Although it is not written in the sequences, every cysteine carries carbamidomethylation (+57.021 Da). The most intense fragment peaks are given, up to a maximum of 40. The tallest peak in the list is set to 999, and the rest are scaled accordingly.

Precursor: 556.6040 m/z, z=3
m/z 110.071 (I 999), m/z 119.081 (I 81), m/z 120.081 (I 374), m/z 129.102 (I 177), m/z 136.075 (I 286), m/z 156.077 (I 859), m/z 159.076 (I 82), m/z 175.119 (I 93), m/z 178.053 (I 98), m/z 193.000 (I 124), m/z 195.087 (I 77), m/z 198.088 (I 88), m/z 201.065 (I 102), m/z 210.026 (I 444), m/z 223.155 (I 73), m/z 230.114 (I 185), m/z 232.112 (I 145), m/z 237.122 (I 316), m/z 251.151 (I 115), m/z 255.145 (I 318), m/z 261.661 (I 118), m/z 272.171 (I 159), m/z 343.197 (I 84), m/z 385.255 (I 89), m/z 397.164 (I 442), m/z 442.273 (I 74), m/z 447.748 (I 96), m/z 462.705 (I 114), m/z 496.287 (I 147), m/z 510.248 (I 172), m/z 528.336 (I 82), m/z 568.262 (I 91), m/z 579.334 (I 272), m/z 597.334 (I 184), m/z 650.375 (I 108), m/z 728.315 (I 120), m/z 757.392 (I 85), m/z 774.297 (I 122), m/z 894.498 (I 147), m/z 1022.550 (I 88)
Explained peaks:
mz,ion
110.071,Imm-H
120.081,Imm-F
136.075,Imm-Y
175.119,y1
195.087,internal HG
223.155,internal HL-CO
237.122,a2
251.151,internal HL
255.145,y2-NH3
261.661,y4^2
272.171,y2
385.255,y3
447.748,y8^2
510.248,internal PFAGH
579.334,y5
650.375,y6
774.297,b7
894.498,y8
1022.550,y10
Interpretation: TYEDHGAPFAGHLPR 0.99
PTMs: none
Chemical formula: C75H106N22O22
Theoretical neutral mass: 1666.7852 Da
Precursor mass error: +3.0 ppm
Matched intensity: 51%
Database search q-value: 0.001
Order not shown by the fragments: T1-H5, G6-A7, P8-F9

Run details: Proteins were subjected to digestion with trypsin. Fragmentation | HCD.